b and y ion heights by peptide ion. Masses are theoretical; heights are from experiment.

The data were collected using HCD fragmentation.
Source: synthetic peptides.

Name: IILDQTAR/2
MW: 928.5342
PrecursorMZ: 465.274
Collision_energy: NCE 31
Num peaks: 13
175.1190 4 y1
227.1754 19 b2
238.1348 1 y4++
246.1561 1 y2
340.2595 1 b3
347.2037 2 y3
352.1903 1 y6++
408.7323 1 y7++
455.2864 1 b4
475.2623 21 y4
590.2892 25 y5
703.3734 100 y6
816.4574 15 y7

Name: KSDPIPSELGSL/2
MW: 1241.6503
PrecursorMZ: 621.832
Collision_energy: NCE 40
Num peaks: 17
132.1019 85 y1
216.1343 10 b2
219.1339 83 y2
276.1554 14 y3
319.6790 2 b6++
331.1612 87 b3
389.2395 8 y4
428.2140 22 b4
518.2820 2 y5
541.2980 100 b5
638.3508 6 b6
702.3668 20 y7
725.3828 10 b7
854.4254 61 b8
967.5095 5 b9
1024.5310 9 b10
1111.5630 2 b11

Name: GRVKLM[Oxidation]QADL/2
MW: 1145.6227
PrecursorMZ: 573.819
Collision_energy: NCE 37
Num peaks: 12
132.1019 68 y1
214.1299 56 b2
247.1288 66 y2
277.6923 9 b5++
313.1983 26 b3
351.2100 12 b6++
441.2932 100 b4
450.7578 24 b8++
508.2713 76 b9++
554.3773 89 b5
701.4127 36 b6
900.5084 11 b8

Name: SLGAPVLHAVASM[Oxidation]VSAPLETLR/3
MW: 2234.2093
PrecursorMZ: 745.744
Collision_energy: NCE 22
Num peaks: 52
175.1190 3 y1
201.1234 23 b2
258.1448 27 b3
288.2030 2 y2
329.1819 42 b4
364.7187 29 y6++
389.2507 4 y3
400.2372 6 y7++
443.7533 2 y8++
473.2794 2 b10++
493.2875 4 y9++
508.7980 4 b11++
518.2933 5 y4
525.3031 1 b6
552.3140 6 b12++
566.8052 6 y10++
610.3212 15 y11++
625.8317 37 b13++
631.3774 2 y5
638.3872 1 b7
645.8397 7 y12++
675.3659 43 b14++
695.3740 1 y13++
718.8820 23 b15++
728.4301 100 y6
730.8925 1 y14++
754.4005 15 b16++
775.4461 1 b8
799.4672 30 y7
802.9269 1 b17++
846.4832 1 b9
855.9640 1 y16++
859.4689 1 b18++
886.4993 79 y8
905.4982 2 y17++
923.9902 1 b19++
945.5516 15 b10
954.0246 82 y18++
985.5677 24 y9
989.5432 3 y19++
1016.5887 15 b11
1018.0539 45 y20++
1031.0560 1 b21++
1103.6207 5 b12
1132.6030 3 y10
1219.6351 2 y11
1250.6561 4 b13
1290.6722 3 y12
1349.7246 2 b14
1389.7406 1 y13
1436.7566 1 b15
1507.7937 3 b16

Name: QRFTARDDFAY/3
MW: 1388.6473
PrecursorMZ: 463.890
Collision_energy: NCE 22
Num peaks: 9
182.0812 26 y1
253.1183 2 y2
285.1670 1 b2
380.7143 1 b6++
432.2354 1 b3
438.2278 1 b7++
495.7412 9 b8++
569.2755 27 b9++
604.7940 100 b10++

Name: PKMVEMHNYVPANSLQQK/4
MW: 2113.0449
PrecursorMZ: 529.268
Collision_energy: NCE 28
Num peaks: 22
147.1128 15 y1
226.1550 8 b2
258.6606 3 y4++
275.1714 5 y2
359.1981 4 y6++
377.5089 9 b9+++
403.2299 19 y3
443.2431 18 y8++
484.2281 18 b8++
516.3140 16 y4
565.7597 60 b9++
603.3461 25 y5
615.2939 100 b10++
630.3063 7 y16+++
663.8203 11 b11++
699.3389 24 b12++
699.8599 20 y12++
717.3890 23 y6
756.3604 9 b13++
788.4261 5 y7
885.4789 16 y8
1229.5806 6 b10

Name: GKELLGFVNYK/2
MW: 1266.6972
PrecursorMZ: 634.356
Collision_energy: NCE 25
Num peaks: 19
147.1128 7 y1
186.1237 47 b2
310.1761 7 y2
315.1663 22 b3
424.2191 14 y3
428.2504 30 b4
523.2875 9 y4
541.3344 41 b5
598.3559 5 b6
605.8452 4 y10++
670.3559 12 y5
727.3774 100 y6
745.4243 7 b7
840.4614 59 y7
844.4927 7 b8
953.5455 38 y8
958.5356 6 b9
1082.5880 53 y9
1121.5990 5 b10

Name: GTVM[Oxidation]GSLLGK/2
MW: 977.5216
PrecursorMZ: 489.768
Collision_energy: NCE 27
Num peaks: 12
147.1128 17 y1
159.0764 12 b2
204.1343 43 y2
258.1448 10 b3
317.2183 13 y3
361.1993 10 y7++
405.1802 5 b4
410.7335 76 y8++
430.3024 4 y4
574.3559 74 y6
721.3913 100 y7
820.4597 33 y8